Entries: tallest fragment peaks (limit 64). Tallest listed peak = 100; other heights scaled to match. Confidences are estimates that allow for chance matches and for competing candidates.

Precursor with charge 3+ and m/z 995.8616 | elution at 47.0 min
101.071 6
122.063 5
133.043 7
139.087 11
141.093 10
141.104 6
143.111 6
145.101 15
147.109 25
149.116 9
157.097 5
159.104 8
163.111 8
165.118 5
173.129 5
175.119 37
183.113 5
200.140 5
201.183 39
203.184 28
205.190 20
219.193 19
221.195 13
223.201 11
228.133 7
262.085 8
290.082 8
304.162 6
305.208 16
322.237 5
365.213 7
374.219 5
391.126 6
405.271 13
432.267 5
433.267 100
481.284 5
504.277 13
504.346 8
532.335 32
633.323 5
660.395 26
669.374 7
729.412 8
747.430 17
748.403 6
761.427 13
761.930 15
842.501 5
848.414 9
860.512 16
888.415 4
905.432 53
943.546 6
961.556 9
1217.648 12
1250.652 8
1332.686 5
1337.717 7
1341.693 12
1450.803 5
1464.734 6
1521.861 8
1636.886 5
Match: (+304.21)-QVQSLTC(+57.02)EVDALK(+304.21)GTNESLER (prob. 0.99)
Modified residues: an iTRAQ 8-plex tag on the N-terminus, carbamidomethylation on C7 and an iTRAQ 8-plex tag on K13
Elemental formula: C111[13C]14H213N35[15N]2O44S
Calculated monoisotopic mass: 2984.5698 Da
Matched intensity: 62%
Cleavages seen: 17 of 20
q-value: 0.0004
Protein match: Vimentin (VIM, A0A8C2RX05)
Location: 447-467
Organism: Capra hircus
Residues the ladder does not order: C7-E8, T15-N16, S18-L19
What each peak is:
- y1, 175.119
- y2, 304.162
- y4, 504.277
- y5, 633.323
- y7, 848.414
- y8, 905.432
- y9, 1337.717
- y9^2, 669.374
- y10, 1450.803
- y11, 1521.861
- y11^2, 761.427
- y12, 1636.886
- b1, 433.267
- b2, 532.335
- b3, 660.395
- b4, 747.430
- b5, 860.512
- b6, 961.556
- b8, 1250.652
- b10, 1464.734
- b19^2, 1341.693
- y8-17, 888.415
- b4-18, 729.412
- b5-18, 842.501
- b6-18, 943.546
- b9-17, 1332.686
- a1, 405.271
- a2, 504.346
- VQ-28 internal, 200.140
- VQ internal, 228.133
- TC(+57.02) internal, 262.085
- C(+57.02)E internal, 290.082
- TC(+57.02)E internal, 391.126
- Imm-Q, 101.071
- Imm-C(cam), 133.043
- y11^2 isotope, 761.930

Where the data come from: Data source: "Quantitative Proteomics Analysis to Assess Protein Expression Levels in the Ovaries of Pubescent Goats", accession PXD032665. Sample from Capra hircus. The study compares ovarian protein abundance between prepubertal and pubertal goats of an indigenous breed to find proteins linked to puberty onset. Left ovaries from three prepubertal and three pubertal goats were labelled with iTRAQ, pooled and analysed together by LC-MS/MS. Sample conditions: strain: Anhui white goat; material: ovary; itraq mix: prepubertal and pubertal ovaries. Digestion protease: trypsin. The instrument was Q Exactive HF.